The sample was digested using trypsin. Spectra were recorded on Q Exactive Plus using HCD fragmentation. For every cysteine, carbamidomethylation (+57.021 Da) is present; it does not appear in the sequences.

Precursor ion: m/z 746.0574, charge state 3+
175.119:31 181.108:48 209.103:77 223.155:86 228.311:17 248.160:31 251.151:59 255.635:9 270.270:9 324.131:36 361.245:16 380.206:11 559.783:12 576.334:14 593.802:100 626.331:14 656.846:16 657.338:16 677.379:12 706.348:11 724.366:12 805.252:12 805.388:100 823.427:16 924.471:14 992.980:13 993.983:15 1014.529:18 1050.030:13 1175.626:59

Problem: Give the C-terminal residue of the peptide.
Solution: K (lysine).

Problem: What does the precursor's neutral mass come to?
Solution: Take the m/z, subtract 1.00728, multiply what remains by 3, and you get 2235.150 Da.

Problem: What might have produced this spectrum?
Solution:
1. HADLTSVVTHGGLDGVTSQLTK, 0.99

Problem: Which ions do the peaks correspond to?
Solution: a2 at 181.108; b2 at 209.103; y2 at 248.160; b3 at 324.131; y3 at 361.245; b11(2+) at 559.783; y5 at 576.334; y13(2+) at 656.846; y6 at 677.379; b7-18 at 706.348; b7 at 724.366; b8 at 823.427; b9 at 924.471; y20(2+) at 1014.529; y12 at 1175.626